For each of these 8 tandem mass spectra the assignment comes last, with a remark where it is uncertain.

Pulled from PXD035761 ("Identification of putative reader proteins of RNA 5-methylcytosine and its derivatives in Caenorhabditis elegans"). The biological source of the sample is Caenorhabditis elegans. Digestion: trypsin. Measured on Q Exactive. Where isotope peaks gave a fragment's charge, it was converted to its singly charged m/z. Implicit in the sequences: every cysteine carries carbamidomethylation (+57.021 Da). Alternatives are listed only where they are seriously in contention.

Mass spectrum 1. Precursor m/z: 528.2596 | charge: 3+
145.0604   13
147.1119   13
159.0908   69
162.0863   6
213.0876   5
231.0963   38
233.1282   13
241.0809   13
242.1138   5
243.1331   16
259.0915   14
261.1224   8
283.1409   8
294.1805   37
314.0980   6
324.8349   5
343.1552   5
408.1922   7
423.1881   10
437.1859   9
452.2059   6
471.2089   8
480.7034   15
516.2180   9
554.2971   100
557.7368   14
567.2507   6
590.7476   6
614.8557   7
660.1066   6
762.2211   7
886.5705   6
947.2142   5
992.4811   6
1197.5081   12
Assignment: no reliable match

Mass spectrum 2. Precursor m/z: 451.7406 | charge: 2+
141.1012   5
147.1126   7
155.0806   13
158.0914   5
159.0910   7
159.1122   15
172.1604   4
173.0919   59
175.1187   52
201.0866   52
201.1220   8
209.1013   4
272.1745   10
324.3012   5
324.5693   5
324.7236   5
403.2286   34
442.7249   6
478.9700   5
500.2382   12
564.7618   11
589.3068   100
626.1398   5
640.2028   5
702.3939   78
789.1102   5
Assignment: AEIWLDR (prob. 0.80)
Fragment annotation: 589.3068 = y4 | 702.3939 = y5 | 173.0919 = a2 | 201.0866 = b2 | 175.1187 = y1 | 403.2286 = y3 | 159.0910 = imm(W) | 158.0914 = y1-NH3

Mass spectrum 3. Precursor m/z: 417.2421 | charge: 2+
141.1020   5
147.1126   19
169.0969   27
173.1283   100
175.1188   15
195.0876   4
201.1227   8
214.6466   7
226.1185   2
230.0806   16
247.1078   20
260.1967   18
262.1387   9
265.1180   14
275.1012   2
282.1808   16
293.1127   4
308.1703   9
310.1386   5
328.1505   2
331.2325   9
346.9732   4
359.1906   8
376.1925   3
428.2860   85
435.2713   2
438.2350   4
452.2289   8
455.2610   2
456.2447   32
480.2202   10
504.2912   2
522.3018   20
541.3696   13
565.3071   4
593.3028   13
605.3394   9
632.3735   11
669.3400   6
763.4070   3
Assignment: EYLPAIK (prob. 0.90)
Fragment annotation: 428.2860 = y4 | 147.1126 = y1 | 260.1967 = y2 | 282.1808 = internal LPA | 265.1180 = a2 | 541.3696 = y5 | 331.2325 = y3 | 214.6466 = y4++ | 293.1127 = b2 | 275.1012 = b2-H2O

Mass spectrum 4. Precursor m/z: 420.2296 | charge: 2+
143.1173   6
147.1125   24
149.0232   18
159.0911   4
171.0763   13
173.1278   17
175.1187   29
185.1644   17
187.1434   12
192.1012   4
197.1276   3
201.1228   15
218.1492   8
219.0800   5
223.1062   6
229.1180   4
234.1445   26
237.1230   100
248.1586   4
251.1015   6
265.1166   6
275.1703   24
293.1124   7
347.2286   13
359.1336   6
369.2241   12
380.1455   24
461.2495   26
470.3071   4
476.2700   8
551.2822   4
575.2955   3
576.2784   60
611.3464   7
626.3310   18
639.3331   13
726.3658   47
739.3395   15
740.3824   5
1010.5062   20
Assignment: ISYEISK (prob. 0.98)
Fragment annotation: 726.3658 = y6 | 234.1445 = y2 | 147.1125 = y1 | 380.1455 = internal SYE | 173.1278 = a2 | 201.1228 = b2 | 347.2286 = y3 | 639.3331 = y5 | 476.2700 = y4

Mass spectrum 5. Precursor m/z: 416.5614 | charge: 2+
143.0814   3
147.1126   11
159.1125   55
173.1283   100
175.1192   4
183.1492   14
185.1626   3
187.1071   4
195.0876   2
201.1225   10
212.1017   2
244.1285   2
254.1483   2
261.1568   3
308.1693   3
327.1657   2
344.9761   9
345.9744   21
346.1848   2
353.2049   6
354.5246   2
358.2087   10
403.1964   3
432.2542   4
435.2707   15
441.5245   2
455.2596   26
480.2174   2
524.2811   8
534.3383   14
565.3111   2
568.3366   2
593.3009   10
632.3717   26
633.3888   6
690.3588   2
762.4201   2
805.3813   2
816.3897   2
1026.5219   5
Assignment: unassigned

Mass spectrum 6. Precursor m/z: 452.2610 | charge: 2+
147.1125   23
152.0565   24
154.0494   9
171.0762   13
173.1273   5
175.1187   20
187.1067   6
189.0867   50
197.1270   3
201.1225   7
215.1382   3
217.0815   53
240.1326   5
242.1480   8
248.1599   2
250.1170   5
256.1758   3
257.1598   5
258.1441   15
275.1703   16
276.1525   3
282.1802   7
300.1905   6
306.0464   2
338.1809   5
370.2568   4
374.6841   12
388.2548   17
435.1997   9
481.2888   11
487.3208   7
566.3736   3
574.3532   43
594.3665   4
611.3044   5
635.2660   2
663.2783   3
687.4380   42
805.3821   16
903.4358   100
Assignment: SEISVIQK (prob. 0.98)
Fragment annotation: 217.0815 = b2 | 189.0867 = a2 | 574.3532 = y5 | 687.4380 = y6 | 147.1125 = y1 | 388.2548 = y3 | 275.1703 = y2 | 258.1441 = y2-NH3 | 242.1480 = internal IQ | 282.1802 = internal ISV-H2O | 201.1225 = internal IS | 487.3208 = y4 | 300.1905 = internal ISV | 187.1067 = internal SV | 257.1598 = y2-H2O | 173.1273 = internal IS-CO

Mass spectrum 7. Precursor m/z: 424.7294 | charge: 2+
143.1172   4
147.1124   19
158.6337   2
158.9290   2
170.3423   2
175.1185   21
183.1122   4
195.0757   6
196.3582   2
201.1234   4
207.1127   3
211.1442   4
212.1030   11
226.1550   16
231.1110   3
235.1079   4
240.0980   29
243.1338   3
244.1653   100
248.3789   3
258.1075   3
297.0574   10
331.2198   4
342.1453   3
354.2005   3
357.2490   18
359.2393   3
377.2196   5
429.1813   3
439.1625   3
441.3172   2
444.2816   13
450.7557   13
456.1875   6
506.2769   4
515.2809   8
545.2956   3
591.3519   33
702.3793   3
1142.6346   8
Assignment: EQFSLPK (prob. 0.90)
Fragment annotation: 244.1653 = y2 | 591.3519 = y5 | 240.0980 = b2-H2O | 147.1124 = y1 | 357.2490 = y3 | 226.1550 = y2-H2O | 444.2816 = y4 | 183.1122 = internal SL-H2O | 201.1234 = internal SL | 235.1079 = internal FS | 211.1442 = internal LP | 258.1075 = b2 | 207.1127 = internal FS-CO | 702.3793 = y6-NH3

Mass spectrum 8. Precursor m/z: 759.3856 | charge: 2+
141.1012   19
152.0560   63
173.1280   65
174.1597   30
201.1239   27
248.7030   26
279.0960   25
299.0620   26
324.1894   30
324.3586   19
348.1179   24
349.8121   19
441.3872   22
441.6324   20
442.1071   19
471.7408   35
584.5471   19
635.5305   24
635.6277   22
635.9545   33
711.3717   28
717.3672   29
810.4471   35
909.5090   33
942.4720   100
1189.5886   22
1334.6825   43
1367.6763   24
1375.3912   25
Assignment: unidentified